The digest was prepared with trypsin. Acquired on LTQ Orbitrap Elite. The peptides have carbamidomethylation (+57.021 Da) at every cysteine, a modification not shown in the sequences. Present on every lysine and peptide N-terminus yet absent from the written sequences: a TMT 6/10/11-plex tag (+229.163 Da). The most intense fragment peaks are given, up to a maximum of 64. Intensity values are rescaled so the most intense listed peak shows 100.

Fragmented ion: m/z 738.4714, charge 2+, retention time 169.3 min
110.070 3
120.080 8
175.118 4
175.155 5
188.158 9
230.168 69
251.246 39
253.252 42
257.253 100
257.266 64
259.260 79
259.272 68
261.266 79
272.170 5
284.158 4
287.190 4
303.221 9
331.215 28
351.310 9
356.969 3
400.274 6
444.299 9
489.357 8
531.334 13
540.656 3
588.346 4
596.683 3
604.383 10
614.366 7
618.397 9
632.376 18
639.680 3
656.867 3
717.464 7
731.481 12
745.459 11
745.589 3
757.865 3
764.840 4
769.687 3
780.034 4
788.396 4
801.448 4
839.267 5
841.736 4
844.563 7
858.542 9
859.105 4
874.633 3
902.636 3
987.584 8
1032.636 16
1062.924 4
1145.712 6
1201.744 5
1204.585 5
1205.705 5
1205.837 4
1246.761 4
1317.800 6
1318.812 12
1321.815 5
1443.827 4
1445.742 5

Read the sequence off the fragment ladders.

For the precursor at m/z 738.4714 in charge state 2+, the neutral mass is 1474.928 Da.

With water plus a proton (19.018) as the starting point, the y ladder from the C-terminus reads:
y2 489.357: +470.339 = perhaps K(+229.16) + L/I (order unknown)
y3 618.397: +129.040 = E
y4 731.481: +113.084 = L/I
y5 844.563: +113.082 = L/I
y7 1032.636: +188.073 = perhaps G + M, or S + T (order unknown)
From the last y ion to the whole peptide (MH+): 443.30 = perhaps L/I + T, after taking off the terminal +229.16 (order unknown)

b series (read from the N-terminus; start 1.007, a proton):
b1 331.215: +330.208 = T with the terminal +229.16
b2 444.299: +113.084 = L/I
b3 531.334: +87.035 = S
b4 632.376: +101.042 = T
b5 745.459: +113.083 = L/I
b6 858.542: +113.083 = L/I
b7 987.584: +129.042 = E
End of the b ladder to MH+ - H2O: 470.34 = perhaps K(+229.16) + L/I (order unknown)

These steps get as far as TLSTLLE[gap 470.339], leaving the gaps open. L stands for leucine or isoleucine, which have the same mass.

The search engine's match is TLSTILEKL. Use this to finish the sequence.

Gap 470.339 -> K(+229.16)L (470.342)
The peptide's calculated mass is 1474.938 Da.

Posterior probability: 99%
Marked peaks:
tag ion: 230.168
b1: 331.215
b4: 632.376
y7: 1032.636
b3: 531.334
y4: 731.481
b5: 745.459
a4: 604.383
a1: 303.221
b2: 444.299
b6: 858.542
y3: 618.397
y2: 489.357
b7: 987.584
b4-H2O: 614.366
y5: 844.563
a5: 717.464